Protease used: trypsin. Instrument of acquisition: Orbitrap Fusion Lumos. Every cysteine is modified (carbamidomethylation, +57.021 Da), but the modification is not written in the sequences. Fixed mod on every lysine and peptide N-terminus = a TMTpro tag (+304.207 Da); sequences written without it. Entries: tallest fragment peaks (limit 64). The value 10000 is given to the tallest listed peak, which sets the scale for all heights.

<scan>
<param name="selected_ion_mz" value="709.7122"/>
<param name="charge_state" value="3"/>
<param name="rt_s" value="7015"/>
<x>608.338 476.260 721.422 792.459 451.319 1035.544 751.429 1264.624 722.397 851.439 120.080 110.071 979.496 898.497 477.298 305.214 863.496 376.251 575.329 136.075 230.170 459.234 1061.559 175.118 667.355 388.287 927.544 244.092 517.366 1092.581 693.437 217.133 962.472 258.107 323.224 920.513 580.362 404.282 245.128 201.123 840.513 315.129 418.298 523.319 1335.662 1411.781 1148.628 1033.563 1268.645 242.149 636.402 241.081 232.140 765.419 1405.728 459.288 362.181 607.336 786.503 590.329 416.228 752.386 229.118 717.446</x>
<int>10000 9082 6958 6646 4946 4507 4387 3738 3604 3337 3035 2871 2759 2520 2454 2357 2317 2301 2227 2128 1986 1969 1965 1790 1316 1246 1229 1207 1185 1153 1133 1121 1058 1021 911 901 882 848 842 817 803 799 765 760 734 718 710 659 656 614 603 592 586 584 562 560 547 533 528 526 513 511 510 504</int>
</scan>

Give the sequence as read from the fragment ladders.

The precursor at m/z 709.7122 with charge 3+ has a neutral mass of 2126.115 Da.

y ions in order from the C-terminus, measured from water plus a proton (19.018):
y1 175.118: +156.100 = R
y2 232.140: +57.022 = G
y4 476.260: +244.120 = a gap (could be F + P, or L/I + M, in either order)
y5 575.329: +99.069 = V
y6 722.397: +147.068 = F
y7 851.439: +129.042 = E
y8 979.496: +128.057 = Q
y9 1092.581: +113.085 = L/I
y11 1264.624: +172.043 = a gap (could be D + G, in either order)
y12 1335.662: +71.038 = A
MH+ exceeds the last y ion by 791.46, corresponding to residues left unassigned

b ions in order from the N-terminus, measured from a proton (1.007):
b1 376.251: +375.244 = A with the terminal +304.21
b2 477.298: +101.047 = T
b3 608.338: +131.040 = M
b4 721.422: +113.084 = L/I
b5 792.459: +71.037 = A
b6 863.496: +71.037 = A
b7 920.513: +57.017 = G
b8 1035.544: +115.031 = D
b9 1148.628: +113.084 = L/I
b11 1405.728: +257.100 = a gap (could be A + W, or C(+57.02) + P, or E + Q, in either order)

Combined: ATMLAAGDLQEFV[244.120 Da]GR. These steps give only the mass of each gap. L stands for leucine or isoleucine, which have the same mass.

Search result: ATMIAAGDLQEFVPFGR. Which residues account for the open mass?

The gap of 244.120 is PF, calculated 244.121.
Peptide mass: 2126.116 Da (calculated).

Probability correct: 99%
Fragment matches:
175.118: y1
232.140: y2
476.260: y4
575.329: y5
722.397: y6
851.439: y7
979.496: y8
1092.581: y9
1264.624: y11
1335.662: y12
376.251: b1
477.298: b2
608.338: b3
721.422: b4
792.459: b5
863.496: b6
920.513: b7
1035.544: b8
1148.628: b9
1405.728: b11
362.181: y3-NH3
459.234: y4-NH3
962.472: y8-NH3
459.288: b2-H2O
590.329: b3-H2O
201.123: int DL-CO
217.133: int PF-CO
229.118: int DL
242.149: int LQ
244.092: int AGD
245.128: int PF
258.107: int QE
315.129: int AAGD
120.080: imm F
305.214: intact tag
Likely also present: AFLDFYHSFLEK (3+, m/z 709.06): y1 451.319, b2 523.319, y2 580.362, b3 636.402, b4 751.429, y4 840.513, b5 898.497, y5 927.544, b6 1061.559